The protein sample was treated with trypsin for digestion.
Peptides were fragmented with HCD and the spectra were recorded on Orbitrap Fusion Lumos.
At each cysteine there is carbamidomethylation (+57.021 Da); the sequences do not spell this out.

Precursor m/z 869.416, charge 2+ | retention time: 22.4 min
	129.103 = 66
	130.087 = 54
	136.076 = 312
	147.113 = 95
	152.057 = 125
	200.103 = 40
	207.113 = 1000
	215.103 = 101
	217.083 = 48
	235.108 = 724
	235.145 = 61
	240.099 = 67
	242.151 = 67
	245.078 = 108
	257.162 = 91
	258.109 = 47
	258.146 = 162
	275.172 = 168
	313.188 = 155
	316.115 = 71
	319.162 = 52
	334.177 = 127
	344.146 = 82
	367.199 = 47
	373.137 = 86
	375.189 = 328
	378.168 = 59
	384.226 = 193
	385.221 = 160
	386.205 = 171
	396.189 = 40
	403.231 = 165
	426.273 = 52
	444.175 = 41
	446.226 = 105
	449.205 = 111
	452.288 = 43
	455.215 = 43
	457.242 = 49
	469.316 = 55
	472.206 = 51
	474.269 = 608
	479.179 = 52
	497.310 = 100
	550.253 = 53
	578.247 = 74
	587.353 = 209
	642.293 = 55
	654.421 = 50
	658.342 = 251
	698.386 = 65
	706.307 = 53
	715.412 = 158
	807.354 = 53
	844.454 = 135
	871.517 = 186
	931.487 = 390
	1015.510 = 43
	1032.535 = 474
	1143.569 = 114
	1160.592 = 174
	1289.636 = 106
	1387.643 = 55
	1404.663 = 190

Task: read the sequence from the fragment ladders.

The precursor sits at m/z 869.416 with charge 2+, so the neutral mass is 1736.817 Da.

y ions read from the C-terminal end; the starting point is water plus a proton (19.018):
y1 147.113: +128.095 = K
y2 275.172: +128.059 = Q
y3 403.231: +128.059 = Q
y4 474.269: +71.038 = A
y5 587.353: +113.084 = L/I
y6 715.412: +128.059 = Q
y7 844.454: +129.042 = E
y8 931.487: +87.033 = S
y9 1032.535: +101.048 = T
y10 1160.592: +128.057 = Q
y11 1289.636: +129.044 = E
y12 1404.663: +115.027 = D
Difference between MH+ and the last y ion: 333.16 = tentatively F + W, order unknown

b-ion ladder, read starting at the N-terminus, from a single proton (1.007):
b2 235.108: +234.101 = tentatively A + Y, or F + S, or H + P, order unknown
b3 334.177: +99.069 = V
b4 449.205: +115.028 = D
b5 578.247: +129.042 = E
b6 706.307: +128.060 = Q
b7 807.354: +101.047 = T

Sequence with mass gaps: [234.101 Da]VDEQTSEQLAQQK. Any L could be I.

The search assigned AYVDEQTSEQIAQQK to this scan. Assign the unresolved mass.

AY weighs 234.100, for the gap of 234.101.
The peptide's calculated mass is 1736.822 Da.

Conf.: 0.99
Peak labels: 147.113 -> y1, 275.172 -> y2, 403.231 -> y3, 474.269 -> y4, 587.353 -> y5, 715.412 -> y6, 844.454 -> y7, 931.487 -> y8, 1032.535 -> y9, 1160.592 -> y10, 1289.636 -> y11, 1404.663 -> y12, 235.108 -> b2, 334.177 -> b3, 449.205 -> b4, 578.247 -> b5, 706.307 -> b6, 807.354 -> b7, 129.103 -> y1-H2O, 130.087 -> y1-NH3, 257.162 -> y2-H2O, 258.146 -> y2-NH3, 385.221 -> y3-H2O, 386.205 -> y3-NH3, 457.242 -> y4-NH3, 698.386 -> y6-NH3, 1015.510 -> y9-NH3, 1143.569 -> y10-NH3, 1387.643 -> y12-NH3, 207.113 -> a2, 550.253 -> a5, 200.103 -> AQ internal, 215.103 -> VD internal, 217.083 -> SE internal, 240.099 -> EQ-H2O internal, 242.151 -> QI internal, 245.078 -> DE internal, 258.109 -> EQ internal, 313.188 -> QIA internal, 344.146 -> VDE internal, 373.137 -> DEQ internal, 378.168 -> YVD internal, 472.206 -> VDEQ internal, 136.076 -> imm Y